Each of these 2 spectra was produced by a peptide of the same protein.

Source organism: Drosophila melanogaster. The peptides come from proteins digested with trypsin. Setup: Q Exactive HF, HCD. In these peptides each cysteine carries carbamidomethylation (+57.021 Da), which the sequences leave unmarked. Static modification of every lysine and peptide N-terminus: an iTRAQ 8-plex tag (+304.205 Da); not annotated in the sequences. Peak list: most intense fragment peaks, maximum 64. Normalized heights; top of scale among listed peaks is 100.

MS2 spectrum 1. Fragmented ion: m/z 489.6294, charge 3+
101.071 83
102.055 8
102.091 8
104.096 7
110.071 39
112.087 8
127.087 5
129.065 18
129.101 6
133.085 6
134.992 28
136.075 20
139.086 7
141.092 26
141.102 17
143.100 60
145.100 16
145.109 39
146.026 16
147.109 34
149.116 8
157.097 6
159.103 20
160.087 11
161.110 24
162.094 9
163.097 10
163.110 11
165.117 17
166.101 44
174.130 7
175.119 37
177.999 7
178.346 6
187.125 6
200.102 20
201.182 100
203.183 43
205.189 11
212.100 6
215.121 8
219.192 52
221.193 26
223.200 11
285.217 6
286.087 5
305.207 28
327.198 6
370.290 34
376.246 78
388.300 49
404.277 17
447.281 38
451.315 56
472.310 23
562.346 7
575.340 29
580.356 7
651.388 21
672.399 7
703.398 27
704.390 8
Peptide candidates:
#1 AAQQLAEK: firm, 99%
Assigned peaks:
- immonium Q, 101.071
- immonium E, 102.055
- intact tag, 305.207
- b1+, 376.246
- b2+, 447.281
- y1+, 451.315
- y2-H2O+, 562.346
- b3+, 575.340
- y2+, 580.356
- y3+, 651.388
- b4+, 703.398

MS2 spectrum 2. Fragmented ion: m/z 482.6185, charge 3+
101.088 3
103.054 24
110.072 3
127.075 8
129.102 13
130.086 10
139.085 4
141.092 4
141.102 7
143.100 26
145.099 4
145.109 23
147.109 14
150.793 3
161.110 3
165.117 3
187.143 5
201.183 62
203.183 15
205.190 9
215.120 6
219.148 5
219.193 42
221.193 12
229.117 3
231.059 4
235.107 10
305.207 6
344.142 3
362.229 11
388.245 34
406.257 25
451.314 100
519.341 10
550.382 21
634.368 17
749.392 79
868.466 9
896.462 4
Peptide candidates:
#1 TLDDFVK: firm, 99%
Assigned peaks:
- internal LDD, 344.142
- b1+, 406.257
- y1+, 451.314
- b2+, 519.341
- y2+, 550.382
- b3+, 634.368
- b4+, 749.392
- a5+, 868.466
- b5+, 896.462

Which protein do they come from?
Protein disulfide-isomerase (Pdi, P54399).

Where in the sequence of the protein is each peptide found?
AAQQLAEK (69-76), TLDDFVK (461-467).

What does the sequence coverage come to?
The coverage comes to 15 of 496 residues, or 3%.